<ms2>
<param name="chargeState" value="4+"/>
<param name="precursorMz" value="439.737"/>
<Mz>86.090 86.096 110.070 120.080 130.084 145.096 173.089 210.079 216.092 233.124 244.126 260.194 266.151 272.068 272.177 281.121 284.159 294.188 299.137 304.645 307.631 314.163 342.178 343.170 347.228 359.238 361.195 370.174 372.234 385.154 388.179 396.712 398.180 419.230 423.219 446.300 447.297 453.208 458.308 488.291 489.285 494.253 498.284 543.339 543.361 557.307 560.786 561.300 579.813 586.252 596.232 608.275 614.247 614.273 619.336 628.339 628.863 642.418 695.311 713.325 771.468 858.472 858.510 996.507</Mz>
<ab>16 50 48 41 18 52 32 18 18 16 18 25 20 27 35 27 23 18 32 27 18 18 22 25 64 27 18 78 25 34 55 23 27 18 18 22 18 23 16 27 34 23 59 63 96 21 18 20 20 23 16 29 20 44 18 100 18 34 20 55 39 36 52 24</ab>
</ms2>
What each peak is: 260.19 is y2 +LK | 347.23 is y3 +S | 446.30 is y4 +V | 272.18 is y5(2+) +P | 642.42 is y6 +V | 771.47 is y7 +E | 858.51 is y8 +S | 498.28 is y9(2+) +H | 579.81 is y10(2+) +Y | 628.34 is y11(2+) +P | 419.23 is y11(3+) | 173.09 is b2 +TA | 244.13 is b3 +A | 388.18 is b5 +SG | 130.08 is y1-NH3 | 619.34 is y11-H2O(2+) | 370.17 is b5-H2O | 145.10 is a2 | 266.15 is internal PVS-H2O | 284.16 is internal PVS | 398.18 is internal PYH | 453.21 is internal HSEV | 713.33 is internal PYHSEV | 86.10 is L/I immonium | 110.07 is H immonium
Potential peptides:
  TAASGIPYHSEVPVSLK [99%]
Elemental formula: C79H126N20O25 | Monoisotopic mass: 1754.9203 Da | Observed mass: 1754.919 Da | Residues whose order the peaks leave open: T1-A2, S4-G5, L16-K17

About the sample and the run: Origin (species): Homo sapiens. Sample details: material: induced pluripotent stem cells; strain: 32R1-P32. Peptides were produced with trypsin as the protease. The data come from TripleTOF 5600.